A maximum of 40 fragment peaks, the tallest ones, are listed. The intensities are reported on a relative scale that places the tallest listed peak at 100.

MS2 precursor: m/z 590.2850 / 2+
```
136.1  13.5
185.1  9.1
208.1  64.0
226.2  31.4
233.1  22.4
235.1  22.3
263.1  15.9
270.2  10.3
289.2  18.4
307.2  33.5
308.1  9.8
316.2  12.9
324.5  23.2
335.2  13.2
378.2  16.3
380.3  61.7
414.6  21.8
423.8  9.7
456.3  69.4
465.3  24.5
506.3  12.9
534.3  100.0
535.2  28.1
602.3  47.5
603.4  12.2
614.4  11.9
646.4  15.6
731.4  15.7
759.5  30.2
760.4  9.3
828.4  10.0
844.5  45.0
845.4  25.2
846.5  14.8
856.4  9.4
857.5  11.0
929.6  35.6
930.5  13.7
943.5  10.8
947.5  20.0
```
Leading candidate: HGEPLPQSTVD (prob. 99%)
Modifications: none | Chemical formula: C50H78N14O19 | Error: -1.1 ppm | Explained intensity: 40% | Bonds covered: 6 of 10 | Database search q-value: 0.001 | Protein match: 3-isopropylmalate dehydrogenase (leuB, B8I4G2) | Observed mass: 1178.555 Da
Ion assignments:
233.1,y2
646.4,y6
759.5,y7
856.4,y8
534.3,b5
380.3,b7(2+)
846.5,b8
423.8,b8(2+)
947.5,b9
828.4,b8-H2O
929.6,b9-H2O
506.3,a5
316.2,y3-H2O or b6(2+)
535.2,b5 isotope
760.4,y7 isotope

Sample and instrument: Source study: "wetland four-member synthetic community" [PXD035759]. Protease for the digest: trypsin. Measured on LTQ Orbitrap Elite (HCD). The fragment scans are low resolution (about ±0.5 m/z).